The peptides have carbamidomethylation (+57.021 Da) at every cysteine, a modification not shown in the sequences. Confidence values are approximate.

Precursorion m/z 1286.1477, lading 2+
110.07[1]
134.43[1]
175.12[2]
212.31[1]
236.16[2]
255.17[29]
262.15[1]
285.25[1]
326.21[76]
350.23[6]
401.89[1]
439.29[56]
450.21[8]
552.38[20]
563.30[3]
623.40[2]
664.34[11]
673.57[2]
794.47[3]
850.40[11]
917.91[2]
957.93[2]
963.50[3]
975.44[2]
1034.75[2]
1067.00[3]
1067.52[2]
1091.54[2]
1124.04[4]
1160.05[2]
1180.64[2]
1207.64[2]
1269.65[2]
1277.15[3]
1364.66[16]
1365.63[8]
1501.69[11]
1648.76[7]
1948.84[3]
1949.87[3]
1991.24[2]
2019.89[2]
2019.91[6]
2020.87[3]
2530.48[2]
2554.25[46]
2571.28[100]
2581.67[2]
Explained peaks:
y1 +R 175.12
y2 +S 262.15
y4 +GM 450.21
y5 +L 563.30
y6 +T 664.34
y8 +GE 850.40
y9 +L 963.50
y10 +Q 1091.54
y13 +SGE 1364.66
y14 +H 1501.69
y15 +F 1648.76
y17++ +GE 917.91
y19 +AN 2019.91
y20++ +L 1067.00
b2 +[+27.9949]-LI 255.17
b3 +A 326.21
b4 +L 439.29
b5 +L 552.38
b6 +A 623.40
b8 +NG 794.47
b11 +EFH 1207.64
parent-H2O++ 1277.15
parent 2571.28
H immonium 110.07
Match: [+27.9949]-LIALLANGEFHSGEQLGETLGMSR
Posterior probability: 90%
Also possible: none
PTMs: formylation on the N-terminus; Molecular formula: C111H179N31O37S; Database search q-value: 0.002; Protein match: Bifunctional ligase/repressor BirA (birA, P06709); Organism: Escherichia coli; Precursor neutral mass: 2570.281 Da

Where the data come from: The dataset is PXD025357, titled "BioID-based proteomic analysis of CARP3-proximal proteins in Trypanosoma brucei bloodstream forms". Organism: Trypanosoma brucei. Sample details: material: cells; time: bloodstream form. Digest: trypsin. The spectra were recorded on Q Exactive. Processing: isotope clusters collapsed and converted to charge 1; other peaks left as measured.